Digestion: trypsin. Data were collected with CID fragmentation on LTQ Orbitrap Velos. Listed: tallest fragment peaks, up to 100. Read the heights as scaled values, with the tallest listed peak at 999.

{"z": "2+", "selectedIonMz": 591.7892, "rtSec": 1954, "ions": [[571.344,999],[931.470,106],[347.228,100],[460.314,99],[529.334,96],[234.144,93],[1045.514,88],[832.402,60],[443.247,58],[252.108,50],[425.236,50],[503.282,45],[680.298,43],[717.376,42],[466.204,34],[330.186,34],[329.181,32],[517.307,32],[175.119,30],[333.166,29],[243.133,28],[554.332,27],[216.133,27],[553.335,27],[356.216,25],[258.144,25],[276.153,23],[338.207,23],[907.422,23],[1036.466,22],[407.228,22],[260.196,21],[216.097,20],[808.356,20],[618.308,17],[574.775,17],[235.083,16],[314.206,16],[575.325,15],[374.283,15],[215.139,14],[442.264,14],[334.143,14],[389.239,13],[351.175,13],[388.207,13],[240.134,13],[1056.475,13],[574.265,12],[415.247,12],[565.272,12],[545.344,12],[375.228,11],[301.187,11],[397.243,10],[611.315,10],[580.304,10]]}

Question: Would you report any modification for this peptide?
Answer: Yes (deamidation on N6 and deamidation on Q9).

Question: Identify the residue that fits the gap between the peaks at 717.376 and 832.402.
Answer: That is a gap of 115.026, so it matches aspartate (D) (residue mass 115.027).

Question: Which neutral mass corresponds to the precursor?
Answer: The expression (m/z − 1.00728) × 2 evaluates to 1181.564 Da.

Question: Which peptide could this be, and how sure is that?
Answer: HNVDVN[Deamidated]QVQ[Deamidated]K
Posterior probability: 99%
Other candidates: n/a

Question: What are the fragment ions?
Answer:
276.153: y2
503.282: y4
618.308: y5
717.376: y6
832.402: y7
931.470: y8
1045.514: y9
252.108: b2
351.175: b3
466.204: b4
565.272: b5
680.298: b6
808.356: b7
907.422: b8
1036.466: b9
258.144: y2-18
235.083: b2-17
333.166: b3-18

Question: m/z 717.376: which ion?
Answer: The ion observed at m/z 717.376 is y6. It represents the last 6 residues (VNQVQK), charge 1+.

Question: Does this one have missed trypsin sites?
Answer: Count: 0.

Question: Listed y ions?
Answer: y2, y4, y5, y6, y7, y8 and y9.